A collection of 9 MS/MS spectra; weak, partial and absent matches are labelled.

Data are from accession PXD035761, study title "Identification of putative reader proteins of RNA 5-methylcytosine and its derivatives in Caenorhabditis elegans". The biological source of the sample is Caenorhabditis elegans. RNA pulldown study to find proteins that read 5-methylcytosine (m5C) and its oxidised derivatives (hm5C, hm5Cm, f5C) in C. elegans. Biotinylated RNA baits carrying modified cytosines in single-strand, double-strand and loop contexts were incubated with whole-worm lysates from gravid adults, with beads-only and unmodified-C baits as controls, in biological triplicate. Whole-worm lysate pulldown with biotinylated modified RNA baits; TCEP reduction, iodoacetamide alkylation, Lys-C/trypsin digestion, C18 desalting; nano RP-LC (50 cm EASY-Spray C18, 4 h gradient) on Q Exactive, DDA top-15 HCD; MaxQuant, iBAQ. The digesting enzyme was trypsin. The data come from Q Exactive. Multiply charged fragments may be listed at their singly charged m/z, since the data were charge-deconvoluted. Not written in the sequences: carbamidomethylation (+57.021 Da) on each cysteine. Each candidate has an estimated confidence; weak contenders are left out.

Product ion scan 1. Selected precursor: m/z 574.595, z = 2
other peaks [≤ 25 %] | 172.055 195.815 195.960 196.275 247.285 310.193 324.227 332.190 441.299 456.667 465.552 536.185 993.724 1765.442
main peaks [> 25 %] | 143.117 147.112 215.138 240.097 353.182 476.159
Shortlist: no reliable match

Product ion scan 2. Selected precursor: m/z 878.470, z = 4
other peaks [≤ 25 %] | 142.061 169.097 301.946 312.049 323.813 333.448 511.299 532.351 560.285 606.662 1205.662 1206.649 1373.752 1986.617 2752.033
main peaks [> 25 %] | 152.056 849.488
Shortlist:
1. GPAPAAATPARPAAQPGNVNVAGTPAPTGTPAVAPAAPR 60%
2. none of these 40%
Peak assignments: y(5)+ (511.299), y(9)+ (849.488), y(13)+ (1205.662), y(15)+ (1373.752)

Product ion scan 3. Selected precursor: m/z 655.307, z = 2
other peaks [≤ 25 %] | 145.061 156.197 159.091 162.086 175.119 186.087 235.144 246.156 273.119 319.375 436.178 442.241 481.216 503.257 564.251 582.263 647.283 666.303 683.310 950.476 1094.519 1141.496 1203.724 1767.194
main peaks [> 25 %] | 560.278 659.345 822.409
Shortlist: none found

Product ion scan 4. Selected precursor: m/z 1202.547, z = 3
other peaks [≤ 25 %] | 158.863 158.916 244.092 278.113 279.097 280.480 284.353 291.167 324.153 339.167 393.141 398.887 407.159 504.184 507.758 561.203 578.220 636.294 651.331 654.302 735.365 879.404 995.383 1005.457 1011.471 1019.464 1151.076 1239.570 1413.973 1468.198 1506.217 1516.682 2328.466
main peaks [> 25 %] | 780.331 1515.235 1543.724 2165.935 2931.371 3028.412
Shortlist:
1. GGYDQGPPEEVVLVGVFSHQCQDDIVCNNTSGK 90%
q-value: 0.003
Peak assignments: int DQ (244.092), b(3)+ (278.113), int YD (279.097), y(3)+ (291.167), int PPE (324.153), b(4)+ (393.141), int YDQ (407.159), b(6)+ (578.220), int PPEEVV (651.331), y(7)+ (780.331), y(8)+ (879.404), y(19)+ (2165.935), y(26)+ (2931.371), y(27)+ (3028.412)

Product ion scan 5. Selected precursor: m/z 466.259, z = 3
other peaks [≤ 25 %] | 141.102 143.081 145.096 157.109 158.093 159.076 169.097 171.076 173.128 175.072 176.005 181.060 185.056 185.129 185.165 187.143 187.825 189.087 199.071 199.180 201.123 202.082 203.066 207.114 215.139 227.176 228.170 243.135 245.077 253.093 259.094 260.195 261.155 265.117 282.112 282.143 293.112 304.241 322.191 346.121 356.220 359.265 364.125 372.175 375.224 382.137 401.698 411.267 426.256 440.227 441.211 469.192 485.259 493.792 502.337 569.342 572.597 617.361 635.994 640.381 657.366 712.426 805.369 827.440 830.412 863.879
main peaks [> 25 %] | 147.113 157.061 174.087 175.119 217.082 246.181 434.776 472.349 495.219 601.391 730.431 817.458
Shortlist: unidentified

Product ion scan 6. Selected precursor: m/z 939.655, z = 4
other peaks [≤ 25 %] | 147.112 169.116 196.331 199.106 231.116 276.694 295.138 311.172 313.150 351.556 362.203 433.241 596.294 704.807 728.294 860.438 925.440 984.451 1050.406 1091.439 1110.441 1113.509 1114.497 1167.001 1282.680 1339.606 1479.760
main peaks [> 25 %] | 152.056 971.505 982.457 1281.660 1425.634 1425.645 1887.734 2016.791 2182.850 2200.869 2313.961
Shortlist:
1. MVDSNHPDYSHECSIDQTTIPSQMGSNQYASQK 90%
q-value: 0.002
Peak assignments: y(1)+ (147.112), b(2)+ (231.116), int PSQ-H2O (295.138), int PSQ (313.150), y(3)+ (362.203), y(4)+ (433.241), y(5)+ (596.294), y(13)-NH3++ (704.807), y(8)+ (925.440), y(9)+ (982.457), b(18)-NH3++ (1050.406), y(10)+ (1113.509), y(13)+ (1425.645), b(16)+ (1887.734), b(19)-NH3+ (2200.869), b(20)-NH3+ (2313.961)

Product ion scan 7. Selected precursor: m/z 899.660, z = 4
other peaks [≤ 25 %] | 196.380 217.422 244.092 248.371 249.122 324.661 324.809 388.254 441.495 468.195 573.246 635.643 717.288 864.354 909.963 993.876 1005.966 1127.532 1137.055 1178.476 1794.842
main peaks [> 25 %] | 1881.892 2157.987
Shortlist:
1. MANAAEEFAQDFIFESGDTQFIDRETEDLQK 90%
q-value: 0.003
Peak assignments: int QD (244.092), y(3)+ (388.254), b(7)+ (717.288), b(8)+ (864.354), y(17)++ (1005.966), y(19)-NH3++ (1127.532), b(11)+ (1178.476), y(15)+ (1794.842), y(16)+ (1881.892), y(18)+ (2157.987)

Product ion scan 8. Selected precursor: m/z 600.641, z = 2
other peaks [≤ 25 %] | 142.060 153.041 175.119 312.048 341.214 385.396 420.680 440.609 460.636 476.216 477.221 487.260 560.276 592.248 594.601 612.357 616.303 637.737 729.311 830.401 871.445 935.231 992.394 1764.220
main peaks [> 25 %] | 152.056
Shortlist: no reliable match

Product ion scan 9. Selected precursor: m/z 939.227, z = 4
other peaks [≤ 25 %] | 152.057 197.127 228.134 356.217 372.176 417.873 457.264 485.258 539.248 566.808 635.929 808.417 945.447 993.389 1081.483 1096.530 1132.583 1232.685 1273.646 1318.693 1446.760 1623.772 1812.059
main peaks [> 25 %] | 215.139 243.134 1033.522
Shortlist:
1. LEIEPVQVSHDQDATLNFATVQSVVPGAHGLYYR 90%
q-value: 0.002
Peak assignments: int PV (197.127), a(2)+ (215.139), int VQ (228.134), b(2)+ (243.134), b(3)+ (356.217), int EIE (372.176), a(4)+ (457.264), b(4)+ (485.258), b(10)++ (566.808), y(6)+ (808.417), b(17)++ (945.447), y(9)+ (1033.522), b(20)-NH3++ (1096.530), b(10)+ (1132.583), y(12)+ (1318.693), y(13)+ (1446.760)